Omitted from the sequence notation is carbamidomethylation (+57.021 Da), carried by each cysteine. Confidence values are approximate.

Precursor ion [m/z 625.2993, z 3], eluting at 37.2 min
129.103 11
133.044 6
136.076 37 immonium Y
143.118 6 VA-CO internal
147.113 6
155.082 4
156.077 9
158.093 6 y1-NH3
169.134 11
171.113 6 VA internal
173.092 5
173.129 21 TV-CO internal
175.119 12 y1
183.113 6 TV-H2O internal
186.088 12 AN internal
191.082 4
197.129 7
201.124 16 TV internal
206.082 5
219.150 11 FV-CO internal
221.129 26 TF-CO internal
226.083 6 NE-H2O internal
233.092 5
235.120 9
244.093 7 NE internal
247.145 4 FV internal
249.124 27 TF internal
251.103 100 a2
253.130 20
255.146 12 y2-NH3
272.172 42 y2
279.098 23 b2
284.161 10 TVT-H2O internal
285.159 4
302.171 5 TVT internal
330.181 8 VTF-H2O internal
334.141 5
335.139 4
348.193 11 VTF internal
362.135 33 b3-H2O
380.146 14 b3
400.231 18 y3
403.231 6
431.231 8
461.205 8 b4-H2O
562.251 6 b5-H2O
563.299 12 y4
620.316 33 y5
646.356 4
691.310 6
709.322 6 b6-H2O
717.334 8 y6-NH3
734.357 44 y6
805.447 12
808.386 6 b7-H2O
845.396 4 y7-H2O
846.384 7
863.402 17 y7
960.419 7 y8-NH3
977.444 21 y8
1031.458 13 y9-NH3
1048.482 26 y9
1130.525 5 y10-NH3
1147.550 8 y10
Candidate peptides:
#1 DYTVTFVANENGYQPR	0.99
PTMs: none; Chemical formula: C83H120N22O28; Monoisotopic mass: 1872.8642 Da; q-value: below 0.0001; Measured neutral mass: 1872.876 Da

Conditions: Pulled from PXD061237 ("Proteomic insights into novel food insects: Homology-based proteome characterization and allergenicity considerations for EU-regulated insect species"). Conditions of this sample: material: dried whole insect powder. Digest: trypsin. The experiment used Q Exactive HF as its mass spectrometer.